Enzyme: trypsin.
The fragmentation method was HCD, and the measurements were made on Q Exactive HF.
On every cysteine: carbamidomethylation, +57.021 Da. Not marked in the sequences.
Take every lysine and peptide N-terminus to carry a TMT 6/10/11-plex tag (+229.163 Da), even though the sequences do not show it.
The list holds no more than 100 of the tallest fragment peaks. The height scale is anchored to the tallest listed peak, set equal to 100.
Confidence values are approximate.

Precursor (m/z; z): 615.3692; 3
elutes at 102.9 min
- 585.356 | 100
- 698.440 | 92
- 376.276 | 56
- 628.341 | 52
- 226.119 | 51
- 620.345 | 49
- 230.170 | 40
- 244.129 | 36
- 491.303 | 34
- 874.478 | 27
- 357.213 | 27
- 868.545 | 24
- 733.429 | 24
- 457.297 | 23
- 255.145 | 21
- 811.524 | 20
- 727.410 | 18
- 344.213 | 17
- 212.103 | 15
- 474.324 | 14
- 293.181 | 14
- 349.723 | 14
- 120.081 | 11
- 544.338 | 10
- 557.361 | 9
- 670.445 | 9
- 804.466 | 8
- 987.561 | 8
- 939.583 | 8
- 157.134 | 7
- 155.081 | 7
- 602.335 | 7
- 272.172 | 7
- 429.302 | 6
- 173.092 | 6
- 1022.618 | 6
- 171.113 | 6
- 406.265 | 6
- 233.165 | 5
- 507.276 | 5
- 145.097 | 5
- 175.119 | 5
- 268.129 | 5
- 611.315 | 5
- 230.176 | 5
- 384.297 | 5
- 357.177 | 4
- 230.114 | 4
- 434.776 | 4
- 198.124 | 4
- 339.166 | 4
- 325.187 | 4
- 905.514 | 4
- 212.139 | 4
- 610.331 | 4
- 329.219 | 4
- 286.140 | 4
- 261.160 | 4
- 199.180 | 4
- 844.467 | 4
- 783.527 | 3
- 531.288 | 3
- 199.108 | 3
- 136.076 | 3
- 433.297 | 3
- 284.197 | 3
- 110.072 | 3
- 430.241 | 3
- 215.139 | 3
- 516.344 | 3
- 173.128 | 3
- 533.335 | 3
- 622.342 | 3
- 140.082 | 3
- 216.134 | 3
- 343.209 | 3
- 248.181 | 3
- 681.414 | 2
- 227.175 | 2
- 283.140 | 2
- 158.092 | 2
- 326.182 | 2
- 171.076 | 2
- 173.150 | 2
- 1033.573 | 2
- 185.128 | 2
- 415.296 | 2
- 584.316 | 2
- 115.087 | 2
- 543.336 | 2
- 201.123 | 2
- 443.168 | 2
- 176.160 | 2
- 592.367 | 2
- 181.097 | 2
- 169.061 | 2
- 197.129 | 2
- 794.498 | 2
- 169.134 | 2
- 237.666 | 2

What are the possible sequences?
NLQLLGATAIEDK
Probability: 99%

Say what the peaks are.
376.276 [y1]; 491.303 [y2]; 620.345 [y3]; 733.429 [y4]; 804.466 [y5]; 905.514 [y6]; 1033.573 [y8]; 344.213 [b1]; 457.297 [b2]; 585.356 [b3]; 698.440 [b4]; 811.524 [b5]; 868.545 [b6]; 939.583 [b7]; 602.335 [y3-H2O]; 681.414 [b4-NH3]; 794.498 [b5-NH3]; 1022.618 [b8-H2O]; 429.302 [a2]; 557.361 [a3]; 670.445 [a4]; 783.527 [a5]; 145.097 [internal AT-CO]; 155.081 [internal AT-H2O]; 157.134 [internal AI-CO]; 171.113 [internal LG]; 173.092 [internal AT]; 185.128 [internal AI]; 199.180 [internal LL-CO]; 212.103 [internal GAT-H2O]; 226.119 [internal ATA-H2O]; 227.175 [internal LL]; 230.114 [internal GAT]; 244.129 [internal ATA]; 284.197 [internal LLG]; 357.213 [internal ATAI]; 230.170 [whole tag]